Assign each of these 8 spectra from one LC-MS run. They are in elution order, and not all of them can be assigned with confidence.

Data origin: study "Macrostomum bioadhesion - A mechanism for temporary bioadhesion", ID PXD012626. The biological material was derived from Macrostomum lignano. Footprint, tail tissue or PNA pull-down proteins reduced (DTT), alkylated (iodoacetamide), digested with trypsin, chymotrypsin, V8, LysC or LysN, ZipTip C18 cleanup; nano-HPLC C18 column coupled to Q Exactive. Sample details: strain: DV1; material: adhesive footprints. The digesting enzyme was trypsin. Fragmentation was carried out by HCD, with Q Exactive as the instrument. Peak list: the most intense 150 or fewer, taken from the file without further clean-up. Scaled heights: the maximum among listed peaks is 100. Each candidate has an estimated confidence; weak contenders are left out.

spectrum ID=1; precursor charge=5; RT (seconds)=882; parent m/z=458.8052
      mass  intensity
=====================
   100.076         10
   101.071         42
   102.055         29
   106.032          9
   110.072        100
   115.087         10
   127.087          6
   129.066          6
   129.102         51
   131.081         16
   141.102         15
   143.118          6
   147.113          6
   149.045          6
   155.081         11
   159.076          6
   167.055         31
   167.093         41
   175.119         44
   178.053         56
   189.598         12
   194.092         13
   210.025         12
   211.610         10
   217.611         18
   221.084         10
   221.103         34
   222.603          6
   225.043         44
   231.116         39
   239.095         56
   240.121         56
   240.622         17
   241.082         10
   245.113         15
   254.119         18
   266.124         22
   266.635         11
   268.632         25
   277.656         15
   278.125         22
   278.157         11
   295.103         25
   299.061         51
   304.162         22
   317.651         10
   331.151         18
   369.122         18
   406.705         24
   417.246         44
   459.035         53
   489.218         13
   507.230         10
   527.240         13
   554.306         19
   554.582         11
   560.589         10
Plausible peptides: no peptide assigned

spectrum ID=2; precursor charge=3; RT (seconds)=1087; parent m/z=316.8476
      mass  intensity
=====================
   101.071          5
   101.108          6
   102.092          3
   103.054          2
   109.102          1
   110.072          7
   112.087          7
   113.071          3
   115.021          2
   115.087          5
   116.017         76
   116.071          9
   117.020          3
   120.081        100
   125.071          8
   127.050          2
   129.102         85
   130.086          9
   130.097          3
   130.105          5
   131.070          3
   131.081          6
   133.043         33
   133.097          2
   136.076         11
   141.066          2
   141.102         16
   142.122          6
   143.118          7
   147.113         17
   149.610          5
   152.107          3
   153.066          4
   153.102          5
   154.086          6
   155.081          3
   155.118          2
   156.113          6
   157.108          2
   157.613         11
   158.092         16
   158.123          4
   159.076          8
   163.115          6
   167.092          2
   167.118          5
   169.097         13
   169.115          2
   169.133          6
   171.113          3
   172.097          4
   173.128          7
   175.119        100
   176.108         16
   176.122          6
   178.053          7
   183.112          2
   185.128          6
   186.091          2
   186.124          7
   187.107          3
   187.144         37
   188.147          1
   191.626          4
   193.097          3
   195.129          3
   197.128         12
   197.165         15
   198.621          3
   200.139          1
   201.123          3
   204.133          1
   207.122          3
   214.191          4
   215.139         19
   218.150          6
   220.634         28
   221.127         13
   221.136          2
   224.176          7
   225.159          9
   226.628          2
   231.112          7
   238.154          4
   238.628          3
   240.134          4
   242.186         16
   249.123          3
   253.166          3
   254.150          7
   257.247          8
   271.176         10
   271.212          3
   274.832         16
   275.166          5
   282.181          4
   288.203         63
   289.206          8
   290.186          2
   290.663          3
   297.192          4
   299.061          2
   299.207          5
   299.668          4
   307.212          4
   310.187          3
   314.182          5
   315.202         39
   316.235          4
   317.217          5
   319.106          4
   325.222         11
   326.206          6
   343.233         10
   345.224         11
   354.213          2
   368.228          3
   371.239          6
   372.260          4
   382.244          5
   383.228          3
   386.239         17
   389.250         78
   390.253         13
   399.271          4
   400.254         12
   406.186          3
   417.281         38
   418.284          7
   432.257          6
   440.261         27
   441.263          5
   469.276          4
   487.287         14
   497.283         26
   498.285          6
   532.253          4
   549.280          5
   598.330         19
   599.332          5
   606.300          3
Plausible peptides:
1. KLTGC[Carbamidomethyl]TIR: 99%
PTMs: carbamidomethylation on C5 | Elemental formula: C39H73N13O12S | Share of listed intensity explained: 31% | Order not shown by the fragments: K1-L2
Annotated peaks:
101.108: a1
112.087: imm. R-NH3
133.043: imm. C(cam)
157.108: y1-H2O
158.092: y1-NH3
163.115: b3-H2O²⁺
175.119: y1
176.122: y1 iso1
186.124: y3-H2O²⁺
191.626: b4-H2O²⁺
195.129: y3²⁺
214.191: a2
224.176: b2-H2O
225.159: b2-NH3
242.186: b2
271.176: y2-NH3
288.203: y2
289.206: y2 iso1
319.106: internal TGC[Carbamidomethyl]
325.222: b3-H2O
326.206: b3-NH3
343.233: b3
371.239: y3-H2O
372.260: a4
382.244: b4-H2O
383.228: b4-NH3
389.250: y3
390.253: y3 iso1
400.254: b4
532.253: y4-NH3
549.280: y4
606.300: y5

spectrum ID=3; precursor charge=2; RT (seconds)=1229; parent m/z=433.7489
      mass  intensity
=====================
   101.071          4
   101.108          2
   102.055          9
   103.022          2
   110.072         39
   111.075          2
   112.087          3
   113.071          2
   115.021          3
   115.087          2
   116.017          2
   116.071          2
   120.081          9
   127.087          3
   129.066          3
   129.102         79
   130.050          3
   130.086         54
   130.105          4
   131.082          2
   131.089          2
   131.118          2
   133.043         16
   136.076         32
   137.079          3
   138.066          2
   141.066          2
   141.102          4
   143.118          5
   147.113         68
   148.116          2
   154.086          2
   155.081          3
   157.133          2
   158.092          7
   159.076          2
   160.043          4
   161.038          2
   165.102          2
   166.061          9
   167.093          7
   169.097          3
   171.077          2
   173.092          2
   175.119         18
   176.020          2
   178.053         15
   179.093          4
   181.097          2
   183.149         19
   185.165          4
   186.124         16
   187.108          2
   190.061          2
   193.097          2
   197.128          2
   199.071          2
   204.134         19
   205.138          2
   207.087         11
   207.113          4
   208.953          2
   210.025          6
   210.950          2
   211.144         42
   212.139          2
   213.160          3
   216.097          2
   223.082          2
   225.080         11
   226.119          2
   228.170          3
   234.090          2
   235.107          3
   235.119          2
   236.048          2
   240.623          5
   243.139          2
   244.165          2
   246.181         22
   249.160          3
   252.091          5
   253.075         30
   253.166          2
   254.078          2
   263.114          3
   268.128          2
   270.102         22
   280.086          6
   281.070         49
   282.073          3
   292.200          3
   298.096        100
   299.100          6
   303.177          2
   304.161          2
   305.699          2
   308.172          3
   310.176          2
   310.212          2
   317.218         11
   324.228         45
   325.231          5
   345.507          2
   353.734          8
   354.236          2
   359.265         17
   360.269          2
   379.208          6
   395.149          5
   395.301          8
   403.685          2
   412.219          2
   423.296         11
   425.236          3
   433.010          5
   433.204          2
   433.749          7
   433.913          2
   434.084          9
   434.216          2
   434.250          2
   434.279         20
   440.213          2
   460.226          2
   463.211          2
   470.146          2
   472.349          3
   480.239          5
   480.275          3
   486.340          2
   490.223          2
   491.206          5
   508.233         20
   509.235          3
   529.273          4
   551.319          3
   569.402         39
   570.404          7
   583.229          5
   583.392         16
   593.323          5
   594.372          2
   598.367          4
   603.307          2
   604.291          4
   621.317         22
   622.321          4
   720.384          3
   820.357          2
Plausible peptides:
1. C[Carbamidomethyl]HPILVK: 99%
PTMs: carbamidomethylation on C1 | Elemental formula: C39H67N11O9S | Share of listed intensity explained: 57% | Order not shown by the fragments: none
Annotated peaks:
101.108: imm. K
110.072: imm. H
111.075: imm. H iso1
129.102: y1-H2O
130.086: y1-NH3
130.105: y1-H2O iso1
131.089: y1-NH3 iso1
133.043: a1
147.113: y1
148.116: y1 iso1
183.149: internal PI-CO
185.165: internal LV-CO
211.144: internal PI
213.160: internal LV
228.170: y2-H2O
235.119: internal HP
246.181: y2
270.102: a2
280.086: b2-H2O
298.096: b2
299.100: b2 iso1
324.228: internal PIL
325.231: internal PIL iso1
353.734: y6²⁺
354.236: y6²⁺ iso1
359.265: y3
360.269: y3 iso1
395.149: b3
423.296: internal PILV
425.236: precursor-NH3²⁺
433.749: precursor²⁺
472.349: y4
480.239: a4
490.223: b4-H2O
508.233: b4
509.235: b4 iso1
569.402: y5
570.404: y5 iso1
593.323: a5
603.307: b5-H2O
621.317: b5
622.321: b5 iso1
720.384: b6

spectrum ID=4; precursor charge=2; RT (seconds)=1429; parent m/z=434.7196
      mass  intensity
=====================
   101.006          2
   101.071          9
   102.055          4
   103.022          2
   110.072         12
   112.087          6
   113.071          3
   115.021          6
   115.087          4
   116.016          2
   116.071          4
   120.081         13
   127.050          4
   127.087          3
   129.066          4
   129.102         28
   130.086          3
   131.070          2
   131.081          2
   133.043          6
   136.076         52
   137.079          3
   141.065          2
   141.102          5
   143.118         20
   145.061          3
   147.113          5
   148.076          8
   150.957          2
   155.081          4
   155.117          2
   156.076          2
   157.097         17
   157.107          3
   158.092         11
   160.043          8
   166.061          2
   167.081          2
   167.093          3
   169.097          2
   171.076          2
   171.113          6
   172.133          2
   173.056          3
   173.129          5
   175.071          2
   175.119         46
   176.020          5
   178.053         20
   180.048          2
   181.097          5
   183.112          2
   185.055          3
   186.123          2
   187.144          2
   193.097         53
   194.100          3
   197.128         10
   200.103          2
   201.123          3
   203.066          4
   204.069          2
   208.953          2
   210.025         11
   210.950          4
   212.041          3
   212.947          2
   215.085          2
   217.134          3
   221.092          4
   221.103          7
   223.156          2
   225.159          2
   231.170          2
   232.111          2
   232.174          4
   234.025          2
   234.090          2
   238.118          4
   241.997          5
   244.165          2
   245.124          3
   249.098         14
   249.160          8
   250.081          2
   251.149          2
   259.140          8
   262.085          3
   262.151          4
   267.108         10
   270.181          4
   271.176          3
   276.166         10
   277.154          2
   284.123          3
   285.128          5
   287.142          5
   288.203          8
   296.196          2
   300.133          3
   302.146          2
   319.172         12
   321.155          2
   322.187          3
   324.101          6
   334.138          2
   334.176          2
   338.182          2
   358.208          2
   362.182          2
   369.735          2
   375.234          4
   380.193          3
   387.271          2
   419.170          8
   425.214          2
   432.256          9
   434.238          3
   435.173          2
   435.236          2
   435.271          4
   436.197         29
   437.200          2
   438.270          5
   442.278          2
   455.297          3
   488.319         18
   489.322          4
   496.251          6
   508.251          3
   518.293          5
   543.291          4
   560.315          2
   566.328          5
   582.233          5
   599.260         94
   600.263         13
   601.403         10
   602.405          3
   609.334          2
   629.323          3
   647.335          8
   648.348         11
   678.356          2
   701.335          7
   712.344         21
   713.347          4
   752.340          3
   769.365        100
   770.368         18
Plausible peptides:
1. VGIYC[Carbamidomethyl]TR: 80%
Annotated peaks:
112.087: imm. R-NH3
129.102: a2
133.043: imm. C(cam)
136.076: imm. Y
137.079: imm. Y iso1
143.118: internal GI-CO
157.097: b2
157.107: y1-H2O
158.092: y1-NH3
171.113: internal GI
175.119: y1
234.090: internal C[Carbamidomethyl]T-CO
249.160: internal IY-CO
259.140: y2-NH3
262.085: internal C[Carbamidomethyl]T
270.181: b3
276.166: y2
277.154: internal IY
300.133: y4²⁺
324.101: internal YC[Carbamidomethyl]
334.176: internal GIY
419.170: y3-NH3
582.233: y4-NH3
599.260: y4
600.263: y4 iso1
712.344: y5
713.347: y5 iso1
752.340: y6-NH3
769.365: y6
770.368: y6 iso1

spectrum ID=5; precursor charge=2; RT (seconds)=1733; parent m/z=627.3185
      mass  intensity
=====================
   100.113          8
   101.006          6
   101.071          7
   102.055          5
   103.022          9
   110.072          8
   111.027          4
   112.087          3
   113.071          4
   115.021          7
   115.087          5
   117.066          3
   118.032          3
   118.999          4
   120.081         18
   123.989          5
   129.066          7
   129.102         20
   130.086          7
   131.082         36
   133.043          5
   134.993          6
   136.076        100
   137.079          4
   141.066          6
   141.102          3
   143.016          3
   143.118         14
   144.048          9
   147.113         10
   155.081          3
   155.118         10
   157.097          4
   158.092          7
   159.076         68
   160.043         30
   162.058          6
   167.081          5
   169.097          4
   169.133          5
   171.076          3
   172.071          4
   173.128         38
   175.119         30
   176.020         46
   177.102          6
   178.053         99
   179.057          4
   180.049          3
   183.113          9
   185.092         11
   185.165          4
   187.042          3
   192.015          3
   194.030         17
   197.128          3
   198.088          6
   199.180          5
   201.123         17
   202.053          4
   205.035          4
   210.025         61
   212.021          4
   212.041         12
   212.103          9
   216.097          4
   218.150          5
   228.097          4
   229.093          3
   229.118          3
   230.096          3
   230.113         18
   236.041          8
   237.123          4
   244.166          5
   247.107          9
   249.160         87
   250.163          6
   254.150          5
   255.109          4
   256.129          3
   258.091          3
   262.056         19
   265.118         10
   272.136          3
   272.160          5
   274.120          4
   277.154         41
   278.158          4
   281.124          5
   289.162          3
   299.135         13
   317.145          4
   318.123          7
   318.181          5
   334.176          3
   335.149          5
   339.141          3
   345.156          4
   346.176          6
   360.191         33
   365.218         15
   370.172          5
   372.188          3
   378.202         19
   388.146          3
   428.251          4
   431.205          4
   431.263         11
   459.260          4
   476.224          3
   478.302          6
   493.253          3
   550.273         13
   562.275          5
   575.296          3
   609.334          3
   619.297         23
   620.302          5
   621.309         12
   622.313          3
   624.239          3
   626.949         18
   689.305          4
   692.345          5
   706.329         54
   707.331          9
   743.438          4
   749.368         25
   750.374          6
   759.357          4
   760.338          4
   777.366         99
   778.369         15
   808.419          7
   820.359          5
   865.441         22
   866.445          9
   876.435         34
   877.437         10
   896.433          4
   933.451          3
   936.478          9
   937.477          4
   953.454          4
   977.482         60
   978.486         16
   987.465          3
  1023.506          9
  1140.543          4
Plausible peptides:
1. LYTVASGNLC[Carbamidomethyl]R: 99%
PTMs: carbamidomethylation on C10 | Elemental formula: C53H88N16O17S | Share of listed intensity explained: 40% | Order not shown by the fragments: N8-L9
Annotated peaks:
112.087: imm. R-NH3
133.043: imm. C(cam)
136.076: imm. Y
137.079: imm. Y iso1
158.092: y1-NH3
175.119: y1
198.088: internal ASG-H2O
216.097: internal ASG
249.160: a2
250.163: a2 iso1
254.150: internal TVA-H2O
272.160: internal TVA
277.154: b2
278.158: b2 iso1
318.123: y2-NH3
335.149: y2
345.156: y6-NH3²⁺
360.191: b3-H2O
372.188: internal SGNL
378.202: b3
431.205: y3-NH3
459.260: b4-H2O
562.275: y4
619.297: y5
620.302: y5 iso1
689.305: y6-NH3
706.329: y6
707.331: y6 iso1
759.357: y7-H2O
760.338: y7-NH3
777.366: y7
778.369: y7 iso1
876.435: y8
877.437: y8 iso1
977.482: y9
978.486: y9 iso1
1140.543: y10

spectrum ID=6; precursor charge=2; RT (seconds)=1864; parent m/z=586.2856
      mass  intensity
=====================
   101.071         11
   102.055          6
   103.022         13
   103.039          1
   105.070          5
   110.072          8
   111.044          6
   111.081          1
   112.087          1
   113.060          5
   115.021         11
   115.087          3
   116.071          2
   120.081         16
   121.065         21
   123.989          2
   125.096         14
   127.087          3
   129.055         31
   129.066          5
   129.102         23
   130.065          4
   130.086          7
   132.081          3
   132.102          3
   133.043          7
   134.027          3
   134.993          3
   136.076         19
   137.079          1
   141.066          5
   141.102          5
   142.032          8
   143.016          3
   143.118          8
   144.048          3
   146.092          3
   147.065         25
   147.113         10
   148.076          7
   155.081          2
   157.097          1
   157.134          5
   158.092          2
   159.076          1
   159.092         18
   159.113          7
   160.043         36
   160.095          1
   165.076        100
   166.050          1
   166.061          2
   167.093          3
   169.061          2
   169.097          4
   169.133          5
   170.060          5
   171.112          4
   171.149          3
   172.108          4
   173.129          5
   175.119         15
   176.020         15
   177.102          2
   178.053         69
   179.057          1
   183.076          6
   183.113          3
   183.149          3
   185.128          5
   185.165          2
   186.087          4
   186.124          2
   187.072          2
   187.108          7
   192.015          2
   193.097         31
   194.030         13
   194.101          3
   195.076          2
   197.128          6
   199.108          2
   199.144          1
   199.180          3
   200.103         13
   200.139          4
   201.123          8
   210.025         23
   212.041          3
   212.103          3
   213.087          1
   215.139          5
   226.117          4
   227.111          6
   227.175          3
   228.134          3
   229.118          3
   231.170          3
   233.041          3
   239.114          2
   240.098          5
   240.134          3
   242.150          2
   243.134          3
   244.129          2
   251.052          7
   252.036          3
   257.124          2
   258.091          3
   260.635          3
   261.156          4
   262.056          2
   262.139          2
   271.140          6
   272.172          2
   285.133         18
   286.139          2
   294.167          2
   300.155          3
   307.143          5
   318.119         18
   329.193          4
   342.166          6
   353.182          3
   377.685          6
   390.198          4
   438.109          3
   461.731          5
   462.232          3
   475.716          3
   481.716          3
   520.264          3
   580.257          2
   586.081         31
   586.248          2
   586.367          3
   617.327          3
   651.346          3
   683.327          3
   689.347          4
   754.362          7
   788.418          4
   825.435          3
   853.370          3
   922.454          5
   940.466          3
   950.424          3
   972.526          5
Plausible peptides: none found

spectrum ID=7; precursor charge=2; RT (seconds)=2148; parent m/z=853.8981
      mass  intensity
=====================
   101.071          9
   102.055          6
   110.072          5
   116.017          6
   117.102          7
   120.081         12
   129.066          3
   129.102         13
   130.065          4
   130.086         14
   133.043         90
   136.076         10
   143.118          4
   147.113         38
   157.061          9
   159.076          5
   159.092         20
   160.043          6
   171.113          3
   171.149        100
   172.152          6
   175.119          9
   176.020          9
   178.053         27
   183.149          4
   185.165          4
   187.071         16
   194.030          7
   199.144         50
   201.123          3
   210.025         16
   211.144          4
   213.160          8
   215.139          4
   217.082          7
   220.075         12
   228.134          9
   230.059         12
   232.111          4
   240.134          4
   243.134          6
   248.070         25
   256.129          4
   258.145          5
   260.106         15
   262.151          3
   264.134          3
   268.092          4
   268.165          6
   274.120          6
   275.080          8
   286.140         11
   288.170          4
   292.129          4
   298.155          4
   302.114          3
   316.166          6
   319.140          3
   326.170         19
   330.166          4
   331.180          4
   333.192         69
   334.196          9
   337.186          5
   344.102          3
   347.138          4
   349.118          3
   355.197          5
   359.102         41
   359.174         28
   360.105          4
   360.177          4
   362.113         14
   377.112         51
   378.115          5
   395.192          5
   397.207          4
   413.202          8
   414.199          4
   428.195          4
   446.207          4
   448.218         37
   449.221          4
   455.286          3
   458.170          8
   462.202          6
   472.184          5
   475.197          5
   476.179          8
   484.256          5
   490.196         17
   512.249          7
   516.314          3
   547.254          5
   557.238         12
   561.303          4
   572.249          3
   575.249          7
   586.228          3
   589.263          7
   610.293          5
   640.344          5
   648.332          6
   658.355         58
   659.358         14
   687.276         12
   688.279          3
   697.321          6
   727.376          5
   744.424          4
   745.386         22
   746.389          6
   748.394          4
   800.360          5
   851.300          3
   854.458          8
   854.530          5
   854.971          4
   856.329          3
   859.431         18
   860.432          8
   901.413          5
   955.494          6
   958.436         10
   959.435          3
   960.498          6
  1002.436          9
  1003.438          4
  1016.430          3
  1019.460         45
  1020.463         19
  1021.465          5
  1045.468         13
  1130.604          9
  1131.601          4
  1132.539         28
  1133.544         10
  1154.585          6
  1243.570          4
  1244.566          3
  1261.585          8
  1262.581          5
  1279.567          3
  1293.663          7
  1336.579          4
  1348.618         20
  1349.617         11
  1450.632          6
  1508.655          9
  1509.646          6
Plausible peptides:
1. VVC[Carbamidomethyl]SEIC[Carbamidomethyl]NSPIDWK: 99%
PTMs: carbamidomethylation on C3 and carbamidomethylation on C7 | Elemental formula: C73H115N19O24S2 | Share of listed intensity explained: 71% | Order not shown by the fragments: none
Annotated peaks:
102.055: imm. E
129.102: y1-H2O
130.086: y1-NH3
133.043: imm. C(cam)
147.113: y1
159.092: imm. W
171.149: a2
172.152: a2 iso1
183.149: internal PI-CO
199.144: b2
211.144: internal PI
215.139: internal EI-CO
217.082: internal SE
220.075: internal C[Carbamidomethyl]S-CO
230.059: internal C[Carbamidomethyl]S-H2O
232.111: internal VC[Carbamidomethyl]-CO
243.134: internal EI
248.070: internal C[Carbamidomethyl]S
260.106: internal VC[Carbamidomethyl]
274.120: internal IC[Carbamidomethyl]
275.080: internal C[Carbamidomethyl]N
302.114: internal DW
316.166: y2-NH3
326.170: internal PID
330.166: internal SEI
331.180: a3
333.192: y2
334.196: y2 iso1
344.102: internal C[Carbamidomethyl]NS-H2O
347.138: internal VC[Carbamidomethyl]S
359.102: internal C[Carbamidomethyl]SE-H2O
359.174: b3
360.105: internal C[Carbamidomethyl]SE-H2O iso1
360.177: b3 iso1
362.113: internal C[Carbamidomethyl]NS
377.112: internal C[Carbamidomethyl]SE
378.115: internal C[Carbamidomethyl]SE iso1
413.202: internal SPID
428.195: b4-H2O
446.207: b4
448.218: y3
449.221: y3 iso1
475.197: internal IC[Carbamidomethyl]NS
476.179: internal VC[Carbamidomethyl]SE
490.196: internal C[Carbamidomethyl]SEI
512.249: internal PIDW
547.254: a5
557.238: b5-H2O
561.303: y4
575.249: b5
640.344: y5-H2O
658.355: y5
659.358: y5 iso1
727.376: y6-H2O
745.386: y6
746.389: y6 iso1
859.431: y7
860.432: y7 iso1
1002.436: y8-NH3
1003.438: y8-NH3 iso1
1019.460: y8
1020.463: y8 iso1
1021.465: y8 iso2
1132.539: y9
1133.544: y9 iso1
1243.570: y10-H2O
1244.566: y10-H2O iso1
1261.585: y10
1262.581: y10 iso1
1348.618: y11
1349.617: y11 iso1
1508.655: y12
1509.646: y12 iso1
Probably mixed in: GSLGGGFSSGGFSGGSFSR/2 at m/z 854.39, with y1 175.119, b3 258.145, y2 262.151, y6 610.293, y7 697.321, y9 901.413, y10 958.436, y11 1045.468, y13 1279.567, y16 1450.632

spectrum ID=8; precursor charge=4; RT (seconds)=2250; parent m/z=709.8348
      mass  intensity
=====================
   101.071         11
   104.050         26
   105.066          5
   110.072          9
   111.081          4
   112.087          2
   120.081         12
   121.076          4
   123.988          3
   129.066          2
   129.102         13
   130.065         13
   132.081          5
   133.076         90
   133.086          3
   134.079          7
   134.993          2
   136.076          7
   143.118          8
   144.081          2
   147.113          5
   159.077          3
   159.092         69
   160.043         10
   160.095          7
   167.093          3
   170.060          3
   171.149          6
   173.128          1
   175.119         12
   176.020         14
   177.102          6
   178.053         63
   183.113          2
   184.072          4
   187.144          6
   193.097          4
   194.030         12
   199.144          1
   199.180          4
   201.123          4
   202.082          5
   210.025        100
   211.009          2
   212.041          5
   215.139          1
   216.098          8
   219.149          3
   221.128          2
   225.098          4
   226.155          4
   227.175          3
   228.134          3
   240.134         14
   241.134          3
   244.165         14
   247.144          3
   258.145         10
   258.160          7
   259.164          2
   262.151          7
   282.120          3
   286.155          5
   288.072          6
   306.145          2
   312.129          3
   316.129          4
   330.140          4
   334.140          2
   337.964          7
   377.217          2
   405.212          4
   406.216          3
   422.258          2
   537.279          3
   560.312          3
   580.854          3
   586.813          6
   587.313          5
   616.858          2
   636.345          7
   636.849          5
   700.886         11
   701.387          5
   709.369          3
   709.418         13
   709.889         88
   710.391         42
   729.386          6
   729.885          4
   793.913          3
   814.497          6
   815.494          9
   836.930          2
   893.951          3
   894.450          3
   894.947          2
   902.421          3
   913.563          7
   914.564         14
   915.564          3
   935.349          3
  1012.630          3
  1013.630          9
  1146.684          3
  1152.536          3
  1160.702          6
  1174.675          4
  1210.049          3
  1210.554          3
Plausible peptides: none found